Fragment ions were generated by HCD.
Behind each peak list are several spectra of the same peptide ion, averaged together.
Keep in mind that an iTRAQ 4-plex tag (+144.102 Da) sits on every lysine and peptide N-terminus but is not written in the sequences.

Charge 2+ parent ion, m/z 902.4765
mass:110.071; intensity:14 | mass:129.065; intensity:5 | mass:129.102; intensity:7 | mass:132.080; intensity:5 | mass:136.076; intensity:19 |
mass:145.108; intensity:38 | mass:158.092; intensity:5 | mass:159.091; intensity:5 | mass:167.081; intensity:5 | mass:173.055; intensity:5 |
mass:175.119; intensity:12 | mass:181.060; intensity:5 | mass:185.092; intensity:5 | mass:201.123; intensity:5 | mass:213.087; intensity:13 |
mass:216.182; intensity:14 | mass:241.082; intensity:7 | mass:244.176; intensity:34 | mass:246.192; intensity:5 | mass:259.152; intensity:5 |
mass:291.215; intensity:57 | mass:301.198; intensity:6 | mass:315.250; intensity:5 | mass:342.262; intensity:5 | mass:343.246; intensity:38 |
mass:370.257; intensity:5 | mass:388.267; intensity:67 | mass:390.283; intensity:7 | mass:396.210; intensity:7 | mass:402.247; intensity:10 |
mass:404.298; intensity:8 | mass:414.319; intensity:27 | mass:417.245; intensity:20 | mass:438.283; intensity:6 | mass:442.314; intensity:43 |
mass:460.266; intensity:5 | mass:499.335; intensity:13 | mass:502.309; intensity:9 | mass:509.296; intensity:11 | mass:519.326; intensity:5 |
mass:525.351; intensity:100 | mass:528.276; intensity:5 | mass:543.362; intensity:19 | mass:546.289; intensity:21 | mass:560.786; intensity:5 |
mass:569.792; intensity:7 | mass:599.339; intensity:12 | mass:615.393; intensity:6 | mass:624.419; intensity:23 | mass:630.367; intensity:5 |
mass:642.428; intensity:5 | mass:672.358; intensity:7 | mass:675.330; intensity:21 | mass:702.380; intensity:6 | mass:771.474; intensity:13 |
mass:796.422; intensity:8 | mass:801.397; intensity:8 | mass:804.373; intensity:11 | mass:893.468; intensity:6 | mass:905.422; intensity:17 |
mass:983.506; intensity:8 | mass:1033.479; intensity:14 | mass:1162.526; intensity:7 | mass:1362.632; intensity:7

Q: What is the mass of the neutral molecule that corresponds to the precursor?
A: It comes to 1802.938 Da, via (m/z − 1.00728) × 2.

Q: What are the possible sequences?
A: VVVTVEQTEEELER 0.99

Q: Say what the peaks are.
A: 175.119 is y1, 417.245 is y3, 546.289 is y4, 675.330 is y5, 804.373 is y6, 905.422 is y7, 1033.479 is y8, 1162.526 is y9, 1362.632 is y11, 244.176 is b1, 343.246 is b2, 442.314 is b3, 543.362 is b4, 642.428 is b5, 771.474 is b6, 158.092 is y1-NH3, 528.276 is y4-H2O, 525.351 is b4-H2O, 624.419 is b5-H2O, 216.182 is a1, 315.250 is a2, 414.319 is a3, 893.468 is precursor-H2O++, 201.123 is int. VT, 145.108 is intact tag

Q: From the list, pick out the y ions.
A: y1, y3, y4, y5, y6, y7, y8, y9 and y11.

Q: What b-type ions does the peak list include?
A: b1, b2, b3, b4, b5 and b6.

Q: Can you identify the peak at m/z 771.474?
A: The ion b6 accounts for m/z 771.474: the first 6 residues (VVVTVE), charge 1+.